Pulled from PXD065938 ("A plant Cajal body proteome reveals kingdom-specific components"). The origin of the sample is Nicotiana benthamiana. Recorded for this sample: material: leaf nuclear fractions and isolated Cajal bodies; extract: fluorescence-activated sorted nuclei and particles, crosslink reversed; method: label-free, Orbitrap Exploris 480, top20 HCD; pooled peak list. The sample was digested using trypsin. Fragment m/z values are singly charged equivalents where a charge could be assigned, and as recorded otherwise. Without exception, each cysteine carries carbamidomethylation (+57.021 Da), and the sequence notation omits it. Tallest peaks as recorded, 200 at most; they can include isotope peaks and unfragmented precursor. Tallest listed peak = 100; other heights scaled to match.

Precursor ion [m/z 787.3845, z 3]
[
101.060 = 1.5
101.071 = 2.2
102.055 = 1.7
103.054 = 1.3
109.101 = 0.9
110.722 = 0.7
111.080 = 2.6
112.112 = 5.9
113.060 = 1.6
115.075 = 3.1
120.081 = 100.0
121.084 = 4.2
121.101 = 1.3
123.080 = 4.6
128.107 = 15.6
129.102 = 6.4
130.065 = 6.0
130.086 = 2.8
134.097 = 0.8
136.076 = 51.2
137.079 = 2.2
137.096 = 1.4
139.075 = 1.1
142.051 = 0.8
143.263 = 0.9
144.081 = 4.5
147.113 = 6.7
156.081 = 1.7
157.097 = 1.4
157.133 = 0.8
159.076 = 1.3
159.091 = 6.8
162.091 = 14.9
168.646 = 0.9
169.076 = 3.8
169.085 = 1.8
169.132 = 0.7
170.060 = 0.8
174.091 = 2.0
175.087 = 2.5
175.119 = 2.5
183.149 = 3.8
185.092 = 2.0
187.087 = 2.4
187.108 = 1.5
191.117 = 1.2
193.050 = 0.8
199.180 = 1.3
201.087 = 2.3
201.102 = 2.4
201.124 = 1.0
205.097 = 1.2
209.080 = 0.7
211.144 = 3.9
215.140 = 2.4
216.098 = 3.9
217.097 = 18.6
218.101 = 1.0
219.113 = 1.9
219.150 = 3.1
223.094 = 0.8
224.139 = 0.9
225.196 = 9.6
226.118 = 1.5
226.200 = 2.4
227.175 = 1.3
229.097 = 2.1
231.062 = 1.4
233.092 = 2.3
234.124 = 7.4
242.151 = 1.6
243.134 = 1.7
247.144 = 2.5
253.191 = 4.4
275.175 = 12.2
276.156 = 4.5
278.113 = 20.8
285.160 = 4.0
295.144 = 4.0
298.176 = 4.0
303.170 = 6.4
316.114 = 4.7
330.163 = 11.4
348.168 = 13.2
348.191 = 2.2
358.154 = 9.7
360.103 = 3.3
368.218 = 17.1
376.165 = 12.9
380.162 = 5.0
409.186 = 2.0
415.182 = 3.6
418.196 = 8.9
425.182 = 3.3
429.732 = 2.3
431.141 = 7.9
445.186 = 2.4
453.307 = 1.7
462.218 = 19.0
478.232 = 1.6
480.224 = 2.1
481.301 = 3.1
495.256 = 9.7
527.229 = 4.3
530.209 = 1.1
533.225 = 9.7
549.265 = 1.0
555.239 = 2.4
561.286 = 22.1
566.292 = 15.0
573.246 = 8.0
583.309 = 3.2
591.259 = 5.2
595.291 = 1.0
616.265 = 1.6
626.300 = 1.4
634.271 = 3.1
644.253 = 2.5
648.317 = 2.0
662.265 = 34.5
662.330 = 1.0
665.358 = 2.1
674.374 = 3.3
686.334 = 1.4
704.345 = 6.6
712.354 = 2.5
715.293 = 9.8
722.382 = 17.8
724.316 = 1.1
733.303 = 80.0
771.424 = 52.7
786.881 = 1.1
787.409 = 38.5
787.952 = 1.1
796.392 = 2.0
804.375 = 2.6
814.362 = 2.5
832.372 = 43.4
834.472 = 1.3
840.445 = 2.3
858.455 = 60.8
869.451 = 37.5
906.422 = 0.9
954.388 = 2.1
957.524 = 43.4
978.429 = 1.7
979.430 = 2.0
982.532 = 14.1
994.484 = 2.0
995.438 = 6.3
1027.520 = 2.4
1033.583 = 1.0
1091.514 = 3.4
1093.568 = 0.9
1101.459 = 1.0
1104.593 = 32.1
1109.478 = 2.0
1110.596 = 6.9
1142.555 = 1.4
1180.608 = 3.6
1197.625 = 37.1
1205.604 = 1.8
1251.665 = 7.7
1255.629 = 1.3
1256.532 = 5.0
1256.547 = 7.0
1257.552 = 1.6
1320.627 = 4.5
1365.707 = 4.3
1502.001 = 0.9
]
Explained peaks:
  147.11 y1
  276.16 y2
  462.22 y4
  561.29 y5
  674.37 y6
  771.42 y7
  858.46 y8
  429.73 y8++
  957.52 y9
  1104.59 y10
  1251.67 y11
  1365.71 y12
  648.32 y17+++
  303.17 b2
  418.20 b3
  533.23 b4
  662.27 b5
  733.30 b6
  832.37 b7
  995.44 b8
  1109.48 b9
  1256.55 b10
  129.10 y1-H2O
  130.09 y1-NH3
  840.45 y8-H2O
  285.16 b2-H2O
  644.25 b5-H2O
  715.29 b6-H2O
  814.36 b7-H2O
  128.11 a1
  275.18 a2
  634.27 a5
  804.38 a7
  157.10 int VG
  183.15 int PI-CO
  185.09 int SP
  187.11 int VS
  201.09 int EA
  211.14 int PI
  219.15 int FV-CO
  231.06 int DD
  247.14 int FV
  278.11 int YN
  295.14 int FF
  298.18 int SPI
  316.11 int DEA
  360.10 int DDE
  409.19 int NFF
  415.18 int DEAV
  425.18 int YNF
  431.14 int DDEA
  102.06 imm(E)
  120.08 imm(F)
  136.08 imm(Y)
  121.08 imm(F) 13C
  137.08 imm(Y) 13C
  1257.55 b10 13C
Possible identities:
* (ac)-IFDDEAVYNFFVSPIVGEEK	fairly high, 85%
Molecular formula: C111H158N22O35; Precursor error: +2.4 ppm; Intensity explained: 60%; Backbone bonds with an ion: 17 of 19; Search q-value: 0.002; Precursor neutral mass: 2359.132 Da; Residues the ladder does not order: I1-F2, G17-E18